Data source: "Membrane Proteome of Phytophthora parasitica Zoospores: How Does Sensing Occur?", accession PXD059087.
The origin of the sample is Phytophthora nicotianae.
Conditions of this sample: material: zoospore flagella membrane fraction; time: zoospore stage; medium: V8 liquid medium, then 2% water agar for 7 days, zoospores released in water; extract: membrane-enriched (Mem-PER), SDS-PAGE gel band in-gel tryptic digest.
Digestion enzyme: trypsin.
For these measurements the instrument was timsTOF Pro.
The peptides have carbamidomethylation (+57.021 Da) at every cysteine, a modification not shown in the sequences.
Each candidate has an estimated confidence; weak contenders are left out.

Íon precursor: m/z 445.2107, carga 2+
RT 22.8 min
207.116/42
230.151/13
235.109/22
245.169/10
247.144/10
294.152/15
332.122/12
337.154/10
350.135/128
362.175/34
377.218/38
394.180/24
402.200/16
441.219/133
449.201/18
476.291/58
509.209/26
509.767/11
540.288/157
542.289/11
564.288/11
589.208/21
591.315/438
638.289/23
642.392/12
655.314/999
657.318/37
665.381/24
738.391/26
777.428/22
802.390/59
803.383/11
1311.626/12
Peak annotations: y5 at 655.31; y5-CH4SO at 591.32; y4 at 540.29; y3 at 441.22; b3 at 350.14; y6 at 802.39; y4-CH4SO at 476.29; a2 at 207.12; y3-CH4SO at 377.22; int FDV at 362.18; y6-CH4SO at 738.39; int DVFM(ox) at 509.21; int VFM(ox) at 394.18; y5-NH3 at 638.29; b2 at 235.11; b4 at 449.20; y2 at 294.15; y2-CH4SO at 230.15; b3-H2O at 332.12; int VF at 247.14
Proposed peptide: SFDVFM(ox)K
Certainty: 0.99
Mods: oxidation on M6 | Backbone bonds with an ion: 5 of 6 | Precursor neutral mass: 888.407 Da